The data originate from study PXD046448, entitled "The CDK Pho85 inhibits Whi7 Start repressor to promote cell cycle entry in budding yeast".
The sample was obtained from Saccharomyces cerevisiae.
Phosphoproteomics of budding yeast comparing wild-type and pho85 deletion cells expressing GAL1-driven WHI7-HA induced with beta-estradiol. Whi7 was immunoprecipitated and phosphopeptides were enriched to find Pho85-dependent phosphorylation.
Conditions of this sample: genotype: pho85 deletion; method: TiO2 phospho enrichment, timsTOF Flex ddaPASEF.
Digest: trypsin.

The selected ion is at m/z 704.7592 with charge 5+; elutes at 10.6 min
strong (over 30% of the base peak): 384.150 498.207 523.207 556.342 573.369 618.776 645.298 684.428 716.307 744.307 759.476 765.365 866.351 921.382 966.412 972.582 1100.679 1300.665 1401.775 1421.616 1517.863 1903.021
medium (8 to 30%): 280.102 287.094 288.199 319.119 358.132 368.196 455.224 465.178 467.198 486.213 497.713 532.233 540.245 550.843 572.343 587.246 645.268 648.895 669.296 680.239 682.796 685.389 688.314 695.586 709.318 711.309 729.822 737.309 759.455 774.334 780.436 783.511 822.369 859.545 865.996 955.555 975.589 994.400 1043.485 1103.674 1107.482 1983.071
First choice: SVEM[+15.9949]HHEQLEQGVPGDNVGFNVKNVSVK[+28.0313]EIR
ID confidence: 0.75
Lower-ranked matches: SVEMH[+15.9949]HEQLEQGVPGDNVGFNVKNVSVK[+28.0313]EIR, probability 0.05; SVEMHH[+15.9949]EQLEQGVPGDNVGFNVKNVSVK[+28.0313]EIR, probability 0.05
Same sequence; the site is what is uncertain.
From protein: Elongation factor 1-alpha (TEF1, P02994) | Residues: 289-319 | Organism: Saccharomyces cerevisiae
Assignments (best match): y2 288.199; internal PGDN 384.150; b8^2 497.713; y9^2 550.843; y4-17 556.342; y4 573.369; b10^2 618.776; y11-17^2 648.895; b11^2 682.796; b12^2 711.309; b6 737.309; y13^2 759.455; y6 759.476; b21^3 774.334; y15^2 865.996; b7 866.351; y8-17 955.555; a8 966.412; y8 972.582; b8 994.400; b9-64 1043.485; y9 1100.679; b9 1107.482; b12 1421.616; y13 1517.863; y17 1903.021; y18-17 1983.071